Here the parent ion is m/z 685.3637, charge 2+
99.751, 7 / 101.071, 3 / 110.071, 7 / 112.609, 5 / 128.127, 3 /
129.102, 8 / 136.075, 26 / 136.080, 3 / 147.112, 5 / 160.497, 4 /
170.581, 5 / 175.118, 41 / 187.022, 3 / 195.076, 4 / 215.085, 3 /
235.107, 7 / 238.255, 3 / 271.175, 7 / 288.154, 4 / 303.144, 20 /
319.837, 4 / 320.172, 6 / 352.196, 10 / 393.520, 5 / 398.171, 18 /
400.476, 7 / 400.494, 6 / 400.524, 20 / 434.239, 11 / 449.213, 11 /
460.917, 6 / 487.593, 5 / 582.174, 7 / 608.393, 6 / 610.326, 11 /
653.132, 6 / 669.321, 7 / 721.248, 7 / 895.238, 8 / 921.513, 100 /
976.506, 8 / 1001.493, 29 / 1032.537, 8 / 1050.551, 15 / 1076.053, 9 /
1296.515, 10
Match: YREPITPSGPPR, probability 0.90
Modified residues: none; Intensity explained: 54%; Protein match: Putative rna binding motif protein 4,lark (G4V7B4); Organism: Schistosoma mansoni; Stretches of unproven order: Y1-R2, P4-T6, P7-G9
Assigned peaks:
- 136.075: Imm-Y
- 175.118: y(1)
- 303.144: b(2)-NH3
- 320.172: b(2)
- 352.196: y(3)-NH3
- 449.213: b(3)
- 610.326: y(6)
- 921.513: y(9)
- 1001.493: b(9)
- 1032.537: y(10)-H2O
- 1050.551: y(10)

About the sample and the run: The sample under study is from Schistosoma mansoni. The proteins were cleaved with trypsin. Measurements were performed with Q Exactive HF as the instrument.